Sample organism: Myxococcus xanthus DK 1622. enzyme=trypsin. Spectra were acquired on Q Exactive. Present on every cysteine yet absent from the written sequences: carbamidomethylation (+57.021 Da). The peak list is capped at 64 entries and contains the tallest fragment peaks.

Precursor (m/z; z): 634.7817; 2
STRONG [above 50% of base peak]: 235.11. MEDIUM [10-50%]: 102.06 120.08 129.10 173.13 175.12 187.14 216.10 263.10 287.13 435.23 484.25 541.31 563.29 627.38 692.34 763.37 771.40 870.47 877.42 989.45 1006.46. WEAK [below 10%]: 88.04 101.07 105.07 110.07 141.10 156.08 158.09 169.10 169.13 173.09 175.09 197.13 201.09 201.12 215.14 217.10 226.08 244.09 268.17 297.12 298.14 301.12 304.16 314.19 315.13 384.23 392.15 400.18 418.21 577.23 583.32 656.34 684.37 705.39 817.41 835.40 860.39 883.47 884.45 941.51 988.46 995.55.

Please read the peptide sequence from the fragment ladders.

Since the precursor at m/z 634.7817 has charge 2+, its neutral mass is 1267.549 Da.

Here is the y series, read from the C-terminus and starting from water plus a proton (19.018):
y1 175.12: +156.10 = R
y3 435.23: +260.11 = possibly L/I + M(+15.99), or P + Y (order not shown)
y4 563.29: +128.06 = Q
y5 692.34: +129.05 = E
y6 763.37: +71.03 = A
y7 877.42: +114.05 = N
y8 1006.46: +129.04 = E
Taking the last y ion from MH+ leaves 262.10 = possibly D + F, or M + M (order not shown)

b ions: N-terminus first, starting mass one proton (1.007):
b2 263.10: +262.09 = possibly D + F, or M + M (order not shown)
b3 392.15: +129.05 = E
b5 577.23: +185.08 = possibly A + N, or G + Q (order not shown)

Putting the steps together: [gap 262.09]ENAEQ[gap 260.11]R. This is not a full sequence.

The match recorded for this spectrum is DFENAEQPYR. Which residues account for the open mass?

DF accounts for the 262.09 gap (calc. 262.095).
PY accounts for the 260.11 gap (calc. 260.116).
The peptide's calculated mass is 1267.547 Da.

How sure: 99%
Labelled peaks:
175.12 y1
435.23 y3
563.29 y4
692.34 y5
763.37 y6
877.42 y7
1006.46 y8
263.10 b2
392.15 b3
577.23 b5
158.09 y1-NH3
418.21 y3-NH3
860.39 y7-NH3
88.04 a1
235.11 a2
173.09 internal AE-CO
201.09 internal AE
216.10 internal EN-CO
226.08 internal EN-H2O
244.09 internal EN
297.12 internal ENA-H2O
315.13 internal ENA
101.07 Imm-Q
102.06 Imm-E
120.08 Imm-F
Probably mixed in: GGVDAVSTVPPDR/2 at m/z 635.33, with b5 400.18, y4 484.25, y5 583.32, y6 684.37, y7 771.40, y8 870.47, y9 941.51